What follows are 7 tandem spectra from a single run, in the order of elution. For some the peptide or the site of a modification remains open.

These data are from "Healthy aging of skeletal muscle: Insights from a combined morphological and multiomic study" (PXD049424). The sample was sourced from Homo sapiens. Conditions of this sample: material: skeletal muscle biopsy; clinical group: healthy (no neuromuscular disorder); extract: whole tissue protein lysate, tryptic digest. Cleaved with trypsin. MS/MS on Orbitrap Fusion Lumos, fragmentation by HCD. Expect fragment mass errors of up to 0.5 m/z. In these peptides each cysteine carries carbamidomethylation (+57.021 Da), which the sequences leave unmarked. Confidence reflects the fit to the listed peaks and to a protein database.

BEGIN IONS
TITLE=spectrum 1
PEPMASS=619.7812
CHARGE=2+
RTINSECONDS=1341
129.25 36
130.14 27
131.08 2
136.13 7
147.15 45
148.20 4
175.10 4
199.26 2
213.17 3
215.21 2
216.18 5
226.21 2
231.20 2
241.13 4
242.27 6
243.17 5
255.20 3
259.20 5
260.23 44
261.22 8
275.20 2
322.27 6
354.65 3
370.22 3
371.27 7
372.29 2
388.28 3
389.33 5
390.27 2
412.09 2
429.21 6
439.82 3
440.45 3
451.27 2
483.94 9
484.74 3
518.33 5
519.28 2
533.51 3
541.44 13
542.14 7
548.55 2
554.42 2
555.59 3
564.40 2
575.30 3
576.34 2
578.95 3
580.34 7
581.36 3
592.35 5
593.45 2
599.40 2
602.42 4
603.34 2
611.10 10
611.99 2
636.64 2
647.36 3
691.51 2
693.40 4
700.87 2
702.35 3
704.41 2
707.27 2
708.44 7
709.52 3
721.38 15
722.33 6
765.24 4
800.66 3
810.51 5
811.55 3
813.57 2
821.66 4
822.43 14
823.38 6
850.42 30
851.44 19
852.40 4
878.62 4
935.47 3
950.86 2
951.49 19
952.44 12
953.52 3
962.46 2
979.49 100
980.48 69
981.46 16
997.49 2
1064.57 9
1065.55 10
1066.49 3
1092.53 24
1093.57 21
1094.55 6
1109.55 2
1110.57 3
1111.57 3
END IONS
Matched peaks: {"147.15": "y1 +K", "260.23": "y2 +I", "389.33": "y3 +E", "518.33": "y4 +E", "647.36": "y5 +E", "810.51": "y6 +Y", "483.94": "y7^2 +R", "541.44": "y8^2 +D", "429.21": "b3 +[Formyl]-EDR", "592.35": "b4 +Y", "721.38": "b5 +E", "850.42": "b6 +E", "979.49": "b7 +E", "1092.53": "b8 +I", "129.25": "y1-H2O", "242.27": "y2-H2O", "371.27": "y3-H2O", "255.20": "b2-H2O", "575.30": "b4-NH3", "704.41": "b5-NH3", "962.46": "b7-NH3", "693.40": "a5", "822.43": "a6", "951.49": "a7", "1064.57": "y8-NH3 or a8", "611.10": "prec-H2O^2", "136.13": "Y immonium", "593.45": "b4 iso1", "722.33": "b5 iso1", "811.55": "y6 iso1", "851.44": "b6 iso1", "980.48": "b7 iso1", "1093.57": "b8 iso1"}
Rank 1: [Formyl]-EDRYEEEIK, probable, 85% / other, outside chance, 15%
PTMs: formylation on the N-terminus
Calculated mass: 1237.5463 Da
Bond coverage: 8 of 8
Protein's organism: Homo sapiens

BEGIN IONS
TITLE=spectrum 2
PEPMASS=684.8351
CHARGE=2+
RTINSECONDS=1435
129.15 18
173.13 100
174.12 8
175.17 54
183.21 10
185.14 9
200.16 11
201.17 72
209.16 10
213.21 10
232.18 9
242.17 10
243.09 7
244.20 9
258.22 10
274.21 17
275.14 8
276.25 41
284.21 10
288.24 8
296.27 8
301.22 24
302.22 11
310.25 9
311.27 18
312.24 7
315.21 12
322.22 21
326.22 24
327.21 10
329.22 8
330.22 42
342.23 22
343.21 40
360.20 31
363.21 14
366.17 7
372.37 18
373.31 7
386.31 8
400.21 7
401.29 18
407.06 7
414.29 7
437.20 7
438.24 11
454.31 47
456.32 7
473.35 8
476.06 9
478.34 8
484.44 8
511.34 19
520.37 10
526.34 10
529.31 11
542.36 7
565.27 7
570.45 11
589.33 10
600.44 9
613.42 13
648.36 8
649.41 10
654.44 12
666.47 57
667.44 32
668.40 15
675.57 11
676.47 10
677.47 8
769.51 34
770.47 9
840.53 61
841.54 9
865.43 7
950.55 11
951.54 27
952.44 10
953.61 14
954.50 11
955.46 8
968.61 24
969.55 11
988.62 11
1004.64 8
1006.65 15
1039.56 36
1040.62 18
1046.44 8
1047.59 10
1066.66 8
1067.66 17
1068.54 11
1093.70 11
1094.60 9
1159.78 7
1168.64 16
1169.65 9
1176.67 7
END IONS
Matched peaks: {"276.25": "y2 +T[Formyl]K", "363.21": "y3 +S", "526.34": "y4 +Y", "654.44": "y5 +K", "769.51": "y6 +D", "840.53": "y7 +A", "968.61": "y8 +Q", "1039.56": "y9 +A", "520.37": "y9^2", "1168.64": "y10 +E", "201.17": "b2 +SL", "330.22": "b3 +E", "401.29": "b4 +A", "529.31": "b5 +Q", "600.44": "b6 +A", "1006.65": "b9 +DKY", "1093.70": "b10 +S", "129.15": "y1-H2O", "258.22": "y2-H2O", "950.55": "y8-H2O", "951.54": "y8-NH3", "183.21": "b2-H2O", "511.34": "b5-H2O", "988.62": "b9-H2O", "173.13": "a2", "770.47": "y6 iso1", "841.54": "y7 iso1", "952.44": "y8-NH3 iso1", "969.55": "y8 iso1", "1040.62": "y9 iso1", "1094.60": "b10 iso1", "1169.65": "y10 iso1"}
Rank 1: SLEAQADKYST[Formyl]K, favoured, 80% / SLEAQADKYSTK[Formyl], outside chance, 5%
Positional isomers that this scan does not fully resolve.
Protein's organism: Homo sapiens

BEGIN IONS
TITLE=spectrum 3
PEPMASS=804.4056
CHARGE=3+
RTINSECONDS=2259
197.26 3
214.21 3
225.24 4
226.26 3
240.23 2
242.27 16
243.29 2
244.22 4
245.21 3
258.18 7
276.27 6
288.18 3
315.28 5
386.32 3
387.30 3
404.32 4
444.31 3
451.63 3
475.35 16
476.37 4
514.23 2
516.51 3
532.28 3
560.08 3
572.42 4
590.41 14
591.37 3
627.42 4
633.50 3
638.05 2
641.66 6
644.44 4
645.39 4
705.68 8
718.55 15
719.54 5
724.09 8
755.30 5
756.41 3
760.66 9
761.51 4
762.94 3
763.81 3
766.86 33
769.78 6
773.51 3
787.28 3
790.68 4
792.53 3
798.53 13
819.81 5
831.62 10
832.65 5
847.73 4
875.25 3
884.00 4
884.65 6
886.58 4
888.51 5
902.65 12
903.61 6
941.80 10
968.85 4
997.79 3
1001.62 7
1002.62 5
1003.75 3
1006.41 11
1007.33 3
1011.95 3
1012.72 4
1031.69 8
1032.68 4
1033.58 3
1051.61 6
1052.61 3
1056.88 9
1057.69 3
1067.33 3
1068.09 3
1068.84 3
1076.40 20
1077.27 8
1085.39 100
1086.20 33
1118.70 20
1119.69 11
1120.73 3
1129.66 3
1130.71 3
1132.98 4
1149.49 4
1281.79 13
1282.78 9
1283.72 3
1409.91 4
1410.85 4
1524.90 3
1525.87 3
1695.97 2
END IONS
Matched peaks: no ion series assigned
Rank 1: unknown

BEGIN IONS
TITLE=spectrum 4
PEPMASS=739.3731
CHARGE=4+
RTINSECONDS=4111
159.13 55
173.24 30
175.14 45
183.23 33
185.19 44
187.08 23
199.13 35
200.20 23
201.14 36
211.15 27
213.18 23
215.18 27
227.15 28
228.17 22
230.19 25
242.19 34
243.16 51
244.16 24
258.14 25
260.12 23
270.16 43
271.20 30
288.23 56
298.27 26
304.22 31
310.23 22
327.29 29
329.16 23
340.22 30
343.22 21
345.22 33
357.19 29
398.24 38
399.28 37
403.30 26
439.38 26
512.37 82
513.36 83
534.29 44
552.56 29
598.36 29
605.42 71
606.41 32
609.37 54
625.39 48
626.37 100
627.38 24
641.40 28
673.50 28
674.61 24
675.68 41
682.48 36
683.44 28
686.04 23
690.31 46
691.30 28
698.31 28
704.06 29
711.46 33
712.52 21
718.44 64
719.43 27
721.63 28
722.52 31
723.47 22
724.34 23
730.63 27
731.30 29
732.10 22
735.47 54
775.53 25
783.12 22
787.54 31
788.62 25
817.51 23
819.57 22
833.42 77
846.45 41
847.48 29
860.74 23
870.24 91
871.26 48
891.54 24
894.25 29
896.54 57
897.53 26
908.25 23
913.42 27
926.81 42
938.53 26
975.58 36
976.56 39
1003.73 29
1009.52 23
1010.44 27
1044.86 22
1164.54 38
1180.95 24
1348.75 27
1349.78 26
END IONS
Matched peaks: {"175.14": "y1 +R", "304.22": "y2 +E", "403.30": "y3 +V", "534.29": "y4 +M", "605.42": "y5 +A", "718.44": "y6 +L", "846.45": "y7 +Q", "975.58": "y8 +E", "552.56": "y9^2 +K", "913.42": "y23^3", "345.22": "b3 +DTQ", "298.27": "b5^2 +IH", "938.53": "b8 +LDD", "1009.52": "b9 +A", "199.13": "b2-H2O", "606.41": "y5 iso1", "719.43": "y6 iso1"}
Rank 1: DTQIHLDDALRSQEDLKEQLAMVER picked at isotope +1, uncertain, 55% / DTQIHLDDALRSQEDLKEQ[Deamidated]LAMVER, outside chance, 20% / other, outside chance, 25%

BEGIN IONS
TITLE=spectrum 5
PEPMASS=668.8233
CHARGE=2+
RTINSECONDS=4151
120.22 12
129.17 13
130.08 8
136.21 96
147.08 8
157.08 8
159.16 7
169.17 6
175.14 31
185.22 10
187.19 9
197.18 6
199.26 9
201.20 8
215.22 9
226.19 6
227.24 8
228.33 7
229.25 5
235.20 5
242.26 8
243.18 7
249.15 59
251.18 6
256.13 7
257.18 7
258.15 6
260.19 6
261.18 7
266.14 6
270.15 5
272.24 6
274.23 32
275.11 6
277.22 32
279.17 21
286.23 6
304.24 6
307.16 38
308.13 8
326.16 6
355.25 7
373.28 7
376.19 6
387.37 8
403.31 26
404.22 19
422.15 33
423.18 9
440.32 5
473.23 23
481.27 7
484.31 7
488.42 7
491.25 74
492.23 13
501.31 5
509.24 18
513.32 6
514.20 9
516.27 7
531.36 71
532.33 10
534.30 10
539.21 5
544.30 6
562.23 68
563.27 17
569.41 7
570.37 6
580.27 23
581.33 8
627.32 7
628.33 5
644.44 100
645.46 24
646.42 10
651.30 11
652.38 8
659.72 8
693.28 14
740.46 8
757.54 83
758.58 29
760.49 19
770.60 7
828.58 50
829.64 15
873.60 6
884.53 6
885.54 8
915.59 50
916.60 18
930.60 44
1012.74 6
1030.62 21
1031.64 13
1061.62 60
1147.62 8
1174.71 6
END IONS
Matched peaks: {"175.14": "y1 +R", "274.23": "y2 +V", "403.31": "y3 +E", "531.36": "y4 +Q", "644.44": "y5 +L", "757.54": "y6 +L", "828.58": "y7 +A", "915.59": "y8 +S", "1030.62": "y9 +D", "307.16": "b2 +[Formyl]-DY", "422.15": "b3 +D", "509.24": "b4 +S", "580.27": "b5 +A", "693.28": "b6 +L", "157.08": "y1-H2O", "257.18": "y2-NH3", "513.32": "y4-H2O", "627.32": "y5-NH3", "740.46": "y6-NH3", "491.25": "b4-H2O", "562.23": "b5-H2O", "279.17": "a2", "481.27": "a4", "136.21": "Y immonium", "423.18": "b3 iso1", "492.23": "b4-H2O iso1", "532.33": "y4 iso1", "563.27": "b5-H2O iso1", "581.33": "b5 iso1", "645.46": "y5 iso1", "758.58": "y6 iso1", "829.64": "y7 iso1", "916.60": "y8 iso1", "1031.64": "y9 iso1"}
Rank 1: [Formyl]-DYDSALLQEVR, probable, 85% / other, outside chance, 15%
PTMs: formylation on the N-terminus
Calculated mass: 1335.6307 Da
Bond coverage: 9 of 10
Protein's organism: Homo sapiens

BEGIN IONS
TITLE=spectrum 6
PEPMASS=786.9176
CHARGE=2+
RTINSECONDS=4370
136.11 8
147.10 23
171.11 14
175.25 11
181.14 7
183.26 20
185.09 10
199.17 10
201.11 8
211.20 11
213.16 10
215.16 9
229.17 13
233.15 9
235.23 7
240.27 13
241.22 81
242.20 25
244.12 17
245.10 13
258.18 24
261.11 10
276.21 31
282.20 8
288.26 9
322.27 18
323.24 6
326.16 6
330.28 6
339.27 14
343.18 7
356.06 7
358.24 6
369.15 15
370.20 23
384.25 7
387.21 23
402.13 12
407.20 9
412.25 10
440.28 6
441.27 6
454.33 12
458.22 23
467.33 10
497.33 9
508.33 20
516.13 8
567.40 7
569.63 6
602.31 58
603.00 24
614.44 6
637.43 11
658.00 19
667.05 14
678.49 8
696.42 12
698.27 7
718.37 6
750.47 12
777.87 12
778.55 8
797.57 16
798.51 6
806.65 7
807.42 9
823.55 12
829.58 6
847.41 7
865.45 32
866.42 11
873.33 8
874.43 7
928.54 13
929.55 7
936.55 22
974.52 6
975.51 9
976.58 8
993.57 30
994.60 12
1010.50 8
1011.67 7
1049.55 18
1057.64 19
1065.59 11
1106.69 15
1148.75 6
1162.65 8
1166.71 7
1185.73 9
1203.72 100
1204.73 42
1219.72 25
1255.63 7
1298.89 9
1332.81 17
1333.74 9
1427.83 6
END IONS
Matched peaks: {"147.10": "y1 +K", "276.21": "y2 +E", "407.20": "y3 +M", "508.33": "y4 +T", "637.43": "y5 +E", "750.47": "y6 +I", "865.45": "y7 +D", "993.57": "y8 +K", "497.33": "y8^2", "1106.69": "y9 +L", "1203.72": "y10 +P", "602.31": "y10^2", "1332.81": "y11 +E", "667.05": "y11^2", "241.22": "b2 +[Formyl]-IV", "370.20": "b3 +E", "467.33": "b4 +P", "823.55": "b7 +LKD", "936.55": "b8 +I", "1065.59": "b9 +E", "1166.71": "b10 +T", "258.18": "y2-H2O", "847.41": "y7-H2O", "975.51": "y8-H2O", "1148.75": "b10-H2O", "213.16": "a2", "777.87": "prec-H2O^2", "866.42": "y7 iso1", "994.60": "y8 iso1", "1204.73": "y10 iso1", "1333.74": "y11 iso1"}
Rank 1: [Formyl]-IVEPLKDIETMEK, probable, 85% / other, outside chance, 15%
PTMs: formylation on the N-terminus
Calculated mass: 1571.8117 Da
Bond coverage: 11 of 12
Protein's organism: Homo sapiens

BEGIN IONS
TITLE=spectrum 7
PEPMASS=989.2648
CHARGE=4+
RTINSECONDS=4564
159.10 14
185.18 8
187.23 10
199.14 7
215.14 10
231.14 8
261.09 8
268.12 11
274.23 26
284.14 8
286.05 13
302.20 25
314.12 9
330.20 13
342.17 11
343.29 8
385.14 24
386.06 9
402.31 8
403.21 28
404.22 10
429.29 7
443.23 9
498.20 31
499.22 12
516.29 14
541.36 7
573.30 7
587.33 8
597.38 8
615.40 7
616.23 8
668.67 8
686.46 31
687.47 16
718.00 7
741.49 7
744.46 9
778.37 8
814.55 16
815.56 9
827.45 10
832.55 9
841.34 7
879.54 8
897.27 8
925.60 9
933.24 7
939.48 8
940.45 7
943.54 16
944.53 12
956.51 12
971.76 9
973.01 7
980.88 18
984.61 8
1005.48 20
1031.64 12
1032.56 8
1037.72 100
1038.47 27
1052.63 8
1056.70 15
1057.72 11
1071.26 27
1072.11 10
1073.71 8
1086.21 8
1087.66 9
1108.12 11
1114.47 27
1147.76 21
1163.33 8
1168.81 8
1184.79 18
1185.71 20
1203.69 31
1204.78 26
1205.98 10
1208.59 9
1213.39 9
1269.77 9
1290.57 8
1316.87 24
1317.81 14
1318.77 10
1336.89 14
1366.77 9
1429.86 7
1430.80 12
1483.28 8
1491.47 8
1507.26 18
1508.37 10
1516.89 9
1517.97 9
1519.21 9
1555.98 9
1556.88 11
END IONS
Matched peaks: {"686.46": "y7", "814.55": "y8 +K", "943.54": "y9 +E", "1056.70": "y10 +I", "1203.69": "y11 +F", "1316.87": "y12 +L", "1429.86": "y13 +I", "1516.89": "y14 +S", "879.54": "y16^2 +QL", "302.20": "b2 +DW", "403.21": "b3 +T", "516.29": "b4 +L", "615.40": "b5 +V", "744.46": "b6 +E", "841.34": "b15^2", "925.60": "y9-H2O", "1185.71": "y11-H2O", "284.14": "b2-H2O", "498.20": "b4-H2O", "597.38": "b5-H2O", "827.45": "b7-H2O", "1366.77": "b25-H2O^2", "274.23": "a2", "587.33": "a5", "984.61": "prec-H2O^4", "159.10": "W immonium", "499.22": "b4-H2O iso1", "687.47": "y7 iso1", "815.56": "y8 iso1", "944.53": "y9 iso1", "1057.72": "y10 iso1", "1204.78": "y11 iso1", "1317.81": "y12 iso1", "1517.97": "y14 iso1"}
Rank 1: DWTLVETPPGEEQAKQNANSQLSILFIEKPQGGTVK picked at isotope +1, uncertain, 60% / DWTLVETPPGEEQAKQNAN[Deamidated]SQLSILFIEKPQGGTVK, outside chance, 10% / DWTLVETPPGEEQAKQ[Deamidated]NANSQLSILFIEKPQGGTVK, outside chance, 5% / DWTLVETPPGEEQ[Deamidated]AKQNANSQLSILFIEKPQGGTVK, outside chance, 5% / other, outside chance, 20%